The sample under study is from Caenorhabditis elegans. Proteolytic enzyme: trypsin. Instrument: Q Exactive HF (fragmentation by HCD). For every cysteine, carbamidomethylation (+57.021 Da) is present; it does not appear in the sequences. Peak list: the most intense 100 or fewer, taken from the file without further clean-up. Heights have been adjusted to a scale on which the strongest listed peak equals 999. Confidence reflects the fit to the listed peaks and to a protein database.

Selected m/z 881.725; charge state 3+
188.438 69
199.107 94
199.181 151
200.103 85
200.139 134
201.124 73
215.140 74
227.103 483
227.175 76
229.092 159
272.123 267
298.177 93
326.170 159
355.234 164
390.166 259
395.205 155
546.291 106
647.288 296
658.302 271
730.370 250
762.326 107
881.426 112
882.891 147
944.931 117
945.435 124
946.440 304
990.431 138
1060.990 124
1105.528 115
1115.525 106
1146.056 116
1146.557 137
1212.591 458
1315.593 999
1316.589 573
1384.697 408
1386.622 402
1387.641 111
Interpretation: TSTFCGTPEYLAPEVLDDHDYGR
Reliability: 90%
Calculated monoisotopic mass: 2642.1595 Da; Matched intensity: 55%; Protein: Serine/threonine-protein kinase akt-1 (akt-1, Q17941); Protein positions: 348-370; Taxon: Caenorhabditis elegans; Stretches of unproven order: T1-T7, P8-L11, P13-V15, L16-D17, H19-D20, Y21-R23
Ion assignments: 1315.593 (y11), 1316.589 (y11+i), 227.103 (PE internal), 1386.622 (y12), 647.288 (y5), 658.302 (y11(2+)), 272.123 (b3-H2O), 390.166 (PEY internal), 326.170 (PEV internal), 395.205 (y3), 990.431 (y8), 945.435 (y16(2+)+i), 944.931 (y16(2+)), 762.326 (y6), 199.107 (TP internal)